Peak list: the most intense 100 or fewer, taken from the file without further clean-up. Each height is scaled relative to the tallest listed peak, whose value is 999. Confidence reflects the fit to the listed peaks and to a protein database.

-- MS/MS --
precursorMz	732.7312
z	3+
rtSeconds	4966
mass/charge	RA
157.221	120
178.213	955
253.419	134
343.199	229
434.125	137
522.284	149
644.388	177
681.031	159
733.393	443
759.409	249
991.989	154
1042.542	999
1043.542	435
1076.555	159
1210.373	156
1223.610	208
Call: SAIAIQGGLTELPWDGGLK[GG]R
Estimated confidence: 60%
Also possible: none of these (40%)
Fragment annotation:
1042.542  y_8
1043.542  y_8 isotope
759.409  y_6
343.199  b_4
644.388  y_5

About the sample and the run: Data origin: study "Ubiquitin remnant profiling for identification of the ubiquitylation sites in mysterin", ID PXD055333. Material from Homo sapiens was analysed. Sample details: strain: HEK293T; material: cells; genotype: mysterin RING finger and RZ finger mutant (H4014N/H4509A) overexpression; extract: K-ε-GG ubiquitin remnant peptide enrichment. Protease: trypsin. Spectra were acquired by HCD fragmentation; the instrument was Orbitrap Fusion Lumos.